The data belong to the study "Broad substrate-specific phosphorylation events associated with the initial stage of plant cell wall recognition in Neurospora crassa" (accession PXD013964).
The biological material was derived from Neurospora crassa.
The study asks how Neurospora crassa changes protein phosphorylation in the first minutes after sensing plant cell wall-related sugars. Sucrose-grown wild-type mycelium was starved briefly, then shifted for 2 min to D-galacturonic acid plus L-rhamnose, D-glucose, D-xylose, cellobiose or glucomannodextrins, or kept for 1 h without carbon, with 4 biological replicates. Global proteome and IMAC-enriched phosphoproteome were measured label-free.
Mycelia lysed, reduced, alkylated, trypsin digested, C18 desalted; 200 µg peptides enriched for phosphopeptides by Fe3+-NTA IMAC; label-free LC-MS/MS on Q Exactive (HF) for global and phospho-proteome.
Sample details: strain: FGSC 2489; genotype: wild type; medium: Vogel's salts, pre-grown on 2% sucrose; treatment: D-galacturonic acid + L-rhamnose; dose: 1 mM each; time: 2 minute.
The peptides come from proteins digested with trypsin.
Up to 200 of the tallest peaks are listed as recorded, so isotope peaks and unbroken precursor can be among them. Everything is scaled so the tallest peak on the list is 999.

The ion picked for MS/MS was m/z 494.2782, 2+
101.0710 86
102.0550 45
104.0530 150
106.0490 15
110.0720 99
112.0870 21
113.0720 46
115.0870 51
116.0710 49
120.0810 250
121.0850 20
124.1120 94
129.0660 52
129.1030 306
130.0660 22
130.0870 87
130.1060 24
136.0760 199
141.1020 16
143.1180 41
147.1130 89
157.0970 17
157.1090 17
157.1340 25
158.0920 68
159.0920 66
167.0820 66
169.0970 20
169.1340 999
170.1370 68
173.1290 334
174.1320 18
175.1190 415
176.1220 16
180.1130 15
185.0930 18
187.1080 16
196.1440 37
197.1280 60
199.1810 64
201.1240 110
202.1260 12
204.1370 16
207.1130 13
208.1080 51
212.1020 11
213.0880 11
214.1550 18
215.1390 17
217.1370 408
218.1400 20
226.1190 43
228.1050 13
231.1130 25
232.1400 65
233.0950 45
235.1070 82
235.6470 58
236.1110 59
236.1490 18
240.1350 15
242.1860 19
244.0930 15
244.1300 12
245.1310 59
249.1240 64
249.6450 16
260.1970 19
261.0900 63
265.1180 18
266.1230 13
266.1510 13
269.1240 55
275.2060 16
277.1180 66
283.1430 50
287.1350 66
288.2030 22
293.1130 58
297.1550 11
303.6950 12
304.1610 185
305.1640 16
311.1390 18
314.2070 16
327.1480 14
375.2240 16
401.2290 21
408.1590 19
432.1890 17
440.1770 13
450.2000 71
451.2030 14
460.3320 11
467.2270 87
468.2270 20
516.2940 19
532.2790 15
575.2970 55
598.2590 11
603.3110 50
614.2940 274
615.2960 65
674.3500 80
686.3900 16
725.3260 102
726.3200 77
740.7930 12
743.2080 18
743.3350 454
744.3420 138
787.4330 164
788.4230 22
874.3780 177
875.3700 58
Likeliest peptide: TVLAALDER
How sure: high
Could also be: none found
Molecular formula: C42H74N12O15
Precursor mass error: +2.2 ppm
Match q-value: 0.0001
From protein: Serine/threonine-protein kinase TOR (NCU05608, Q7S6V7)
Stretches of unproven order: T1-V2, L6-D7
Fragment annotation:
m/z 102.06: imm E
m/z 112.09: imm R-NH3
m/z 157.11: y1-H2O
m/z 158.09: y1-NH3
m/z 173.13: a2
m/z 174.13: a2 isotope
m/z 175.12: y1
m/z 176.12: y1 isotope
m/z 201.12: b2
m/z 202.13: b2 isotope
m/z 287.14: y2-NH3
m/z 304.16: y2
m/z 305.16: y2 isotope
m/z 314.21: b3
m/z 532.28: y4
m/z 603.31: y5
m/z 674.35: y6
m/z 787.43: y7